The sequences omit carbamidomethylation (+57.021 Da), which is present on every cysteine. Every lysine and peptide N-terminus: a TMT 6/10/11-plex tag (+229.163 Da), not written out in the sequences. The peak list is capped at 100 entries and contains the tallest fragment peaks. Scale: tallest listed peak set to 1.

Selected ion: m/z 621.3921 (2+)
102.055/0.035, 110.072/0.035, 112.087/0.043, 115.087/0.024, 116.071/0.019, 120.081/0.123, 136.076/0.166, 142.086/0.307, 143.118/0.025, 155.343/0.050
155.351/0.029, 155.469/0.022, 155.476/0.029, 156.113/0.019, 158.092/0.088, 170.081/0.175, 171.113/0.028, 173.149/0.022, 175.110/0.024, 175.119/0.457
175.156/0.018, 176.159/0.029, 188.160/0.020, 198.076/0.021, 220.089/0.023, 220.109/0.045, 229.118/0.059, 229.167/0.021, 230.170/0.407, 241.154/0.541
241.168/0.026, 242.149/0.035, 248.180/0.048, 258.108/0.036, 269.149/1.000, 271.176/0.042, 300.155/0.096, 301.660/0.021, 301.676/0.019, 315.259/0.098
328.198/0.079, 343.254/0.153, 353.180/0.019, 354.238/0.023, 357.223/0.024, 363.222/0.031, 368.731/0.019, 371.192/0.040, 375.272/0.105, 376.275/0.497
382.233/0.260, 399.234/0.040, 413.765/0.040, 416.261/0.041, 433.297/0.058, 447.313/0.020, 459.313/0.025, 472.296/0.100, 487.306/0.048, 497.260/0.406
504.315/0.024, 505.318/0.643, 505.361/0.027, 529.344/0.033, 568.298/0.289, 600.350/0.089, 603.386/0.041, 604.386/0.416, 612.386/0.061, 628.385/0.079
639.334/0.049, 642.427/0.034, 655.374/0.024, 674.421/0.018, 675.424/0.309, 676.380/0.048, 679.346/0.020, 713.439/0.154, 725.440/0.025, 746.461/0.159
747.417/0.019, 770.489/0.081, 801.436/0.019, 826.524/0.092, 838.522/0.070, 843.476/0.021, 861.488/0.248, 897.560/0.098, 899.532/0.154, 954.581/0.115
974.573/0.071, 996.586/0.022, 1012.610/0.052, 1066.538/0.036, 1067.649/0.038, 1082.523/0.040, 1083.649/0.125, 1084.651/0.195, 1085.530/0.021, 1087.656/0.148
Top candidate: IEQILAGLR (prob. 99%)
Theoretical neutral mass: 1240.7706 Da
Mass error: -0.8 ppm
Explained intensity: 24%
Neutral mass: 1240.770 Da
Fragment assignments: 102.055 immonium E; 112.087 immonium R-17; 158.092 y1-17; 175.119 y1; 230.170 whole tag; 271.176 y2-17; 315.259 a1; 328.198 y3-17; 343.254 b1; 399.234 y4-17; 416.261 y4; 472.296 b2; 529.344 y5; 600.350 b3; 612.386 prec-18^2+; 642.427 y6; 713.439 b4; 770.489 y7; 826.524 b5; 897.560 b6; 899.532 y8; 954.581 b7

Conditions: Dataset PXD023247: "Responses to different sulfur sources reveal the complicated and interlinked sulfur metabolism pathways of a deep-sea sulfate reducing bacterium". Organism: Oceanidesulfovibrio marinus. Conditions of this sample: run type: fraction series; strain: CS1; material: cells. Peptides were generated by digestion with trypsin. Acquired on Q Exactive Plus with HCD.